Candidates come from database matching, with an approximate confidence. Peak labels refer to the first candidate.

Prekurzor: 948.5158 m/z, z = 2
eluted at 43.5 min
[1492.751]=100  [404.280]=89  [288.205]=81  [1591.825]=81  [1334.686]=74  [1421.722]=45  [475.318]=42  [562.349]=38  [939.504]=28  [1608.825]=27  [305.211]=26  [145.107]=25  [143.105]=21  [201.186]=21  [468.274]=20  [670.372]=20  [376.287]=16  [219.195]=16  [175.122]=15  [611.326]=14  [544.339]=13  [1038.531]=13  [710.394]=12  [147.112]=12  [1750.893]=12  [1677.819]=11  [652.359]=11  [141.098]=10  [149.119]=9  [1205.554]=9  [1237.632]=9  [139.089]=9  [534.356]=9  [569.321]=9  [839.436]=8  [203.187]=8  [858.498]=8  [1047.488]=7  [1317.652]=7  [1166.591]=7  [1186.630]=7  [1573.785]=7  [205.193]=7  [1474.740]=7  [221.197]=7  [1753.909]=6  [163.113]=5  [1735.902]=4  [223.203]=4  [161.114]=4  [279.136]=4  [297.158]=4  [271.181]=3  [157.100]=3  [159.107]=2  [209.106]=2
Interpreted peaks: y1 +R at 175.12, y2 +L at 288.21, y5 +HAD at 611.33, y6 +V at 710.39, y7 +E at 839.44, y9 +AQ at 1038.53, y10 +Q at 1166.59, y11 +A at 1237.63, y12 +P at 1334.69, y13 +S at 1421.72, y14 +A at 1492.75, b1 +[iTRAQ8plex]-V at 404.28, b2 +A at 475.32, b3 +S at 562.35, b6 +PAQ at 858.50, b9 +AQE at 1186.63, b13 at 1608.83, y12-NH3 at 1317.65, y14-H2O at 1474.74, b3-H2O at 544.34, a1 at 376.29, a3 at 534.36, prec-H2O 2+ at 939.50, internal PAQ at 297.16, tag ion at 305.21
Likeliest peptide: [iTRAQ8plex]-VASPAQAQEVHADLR 99%
Elemental formula: C74[13C]7H134N25[15N]O26
Theoretical neutral mass: 1895.0168 Da
Explained intensity: 66%
Bonds covered: 11 of 14
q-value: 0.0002
Observed mass: 1895.017 Da

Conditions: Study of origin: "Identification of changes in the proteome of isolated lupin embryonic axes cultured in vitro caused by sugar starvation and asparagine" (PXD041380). The study's record names Lupinus albus and Lupinus mutabilis. Axes ground in liquid nitrogen, Tris buffer extraction, TCA/acetone precipitation, FASP digestion, iTRAQ 8plex labelling, pooled, high-pH reversed-phase fractionation (25 fractions), LC-MS/MS on Q Exactive. Sample conditions: material: embryonic axes; time: 96 h in vitro culture; medium: Heller medium. Cleaved with trypsin. Run on Q Exactive.